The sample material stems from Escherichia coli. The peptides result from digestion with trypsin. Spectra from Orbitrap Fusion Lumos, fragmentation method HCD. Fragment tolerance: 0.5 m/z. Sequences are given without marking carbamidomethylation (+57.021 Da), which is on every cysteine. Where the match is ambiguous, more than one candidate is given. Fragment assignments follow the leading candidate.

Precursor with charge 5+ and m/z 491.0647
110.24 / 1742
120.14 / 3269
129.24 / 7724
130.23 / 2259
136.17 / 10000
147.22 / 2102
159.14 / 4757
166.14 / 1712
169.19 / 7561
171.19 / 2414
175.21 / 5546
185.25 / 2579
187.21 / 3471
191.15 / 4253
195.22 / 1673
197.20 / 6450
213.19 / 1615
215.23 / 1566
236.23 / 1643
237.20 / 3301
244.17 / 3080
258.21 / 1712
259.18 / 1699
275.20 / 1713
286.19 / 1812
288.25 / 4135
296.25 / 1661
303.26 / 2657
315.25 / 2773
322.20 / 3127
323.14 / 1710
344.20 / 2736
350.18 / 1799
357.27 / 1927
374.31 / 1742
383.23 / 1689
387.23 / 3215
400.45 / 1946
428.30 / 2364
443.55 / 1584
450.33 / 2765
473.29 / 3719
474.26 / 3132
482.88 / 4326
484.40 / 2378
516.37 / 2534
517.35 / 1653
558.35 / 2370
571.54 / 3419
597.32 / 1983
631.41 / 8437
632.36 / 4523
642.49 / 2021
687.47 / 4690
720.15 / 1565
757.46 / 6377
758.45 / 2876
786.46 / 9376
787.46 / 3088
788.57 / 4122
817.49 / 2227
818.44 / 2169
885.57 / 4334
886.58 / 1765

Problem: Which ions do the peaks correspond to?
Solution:
110.24  immonium H
120.14  immonium F
136.17  immonium Y
159.14  immonium W
171.19  b2
175.21  y1
286.19  y5²⁺
288.25  y2
357.27  b4
387.23  y3
428.30  b5
443.55  y8²⁺
484.40  y4
571.54  y5
720.15  y12²⁺
757.46  y7
758.45  y7 M+1
788.57  y13²⁺
885.57  y8
886.58  y8 M+1

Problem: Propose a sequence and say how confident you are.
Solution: LGADAVIVHHGYFWKGESPVIR (0.99)